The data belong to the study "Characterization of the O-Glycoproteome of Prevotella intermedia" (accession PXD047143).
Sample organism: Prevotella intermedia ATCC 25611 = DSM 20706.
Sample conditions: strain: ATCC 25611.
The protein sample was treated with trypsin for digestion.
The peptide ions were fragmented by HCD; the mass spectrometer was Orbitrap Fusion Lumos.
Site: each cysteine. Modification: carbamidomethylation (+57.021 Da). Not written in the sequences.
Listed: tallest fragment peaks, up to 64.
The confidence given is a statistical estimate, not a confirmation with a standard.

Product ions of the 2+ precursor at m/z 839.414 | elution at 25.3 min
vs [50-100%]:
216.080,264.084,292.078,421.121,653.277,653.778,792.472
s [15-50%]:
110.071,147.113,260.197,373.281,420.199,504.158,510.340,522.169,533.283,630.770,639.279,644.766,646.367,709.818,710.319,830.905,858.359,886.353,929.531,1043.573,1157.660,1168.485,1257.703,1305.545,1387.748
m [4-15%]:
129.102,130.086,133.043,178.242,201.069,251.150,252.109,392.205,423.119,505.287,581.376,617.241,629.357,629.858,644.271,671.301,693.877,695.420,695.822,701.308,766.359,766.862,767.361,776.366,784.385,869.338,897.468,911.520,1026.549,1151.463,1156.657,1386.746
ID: CMETINHPNAHLIK (confidence 0.99)
Molecular formula: C71H116N22O21S2 | Theoretical neutral mass: 1676.8127 Da | Explained intensity: 82% | Stretches of unproven order: C1-M2
Assignments:
147.113: y1 +K
260.197: y2 +I
373.281: y3 +L
510.340: y4 +H
581.376: y5 +A
695.420: y6 +N
792.472: y7 +P
929.531: y8 +H
1043.573: y9 +N
1156.657: y10 +I
1257.703: y11 +T
629.357: y11 2+
1386.746: y12 +E
693.877: y12 2+
292.078: b2 +CM
421.121: b3 +E
522.169: b4 +T
886.353: b7 +INH
1168.485: b10 +PNA
1305.545: b11 +H
653.277: b11 2+
709.818: b12 2+ +L
766.359: b13 2+ +I
129.102: y1-H2O
130.086: y1-NH3
1026.549: y9-NH3
504.158: b4-H2O
617.241: b5-H2O
1151.463: b10-NH3
644.271: b11-H2O 2+
644.766: b11-NH3 2+
701.308: b12-NH3 2+
133.043: a1
264.084: a2
858.359: a7
830.905: precursor-NH3 2+
251.150: internal-HL
252.109: internal-NH
420.199: internal-HPNA
533.283: internal-PNAHL
646.367: internal-PNAHLI
110.071: H immonium
629.858: y11 2+ M+1
653.778: b11 2+ M+1
710.319: b12 2+ M+1
766.862: b13 2+ M+1
767.361: b13 2+ M+2
1157.660: y10 M+1
1387.748: y12 M+1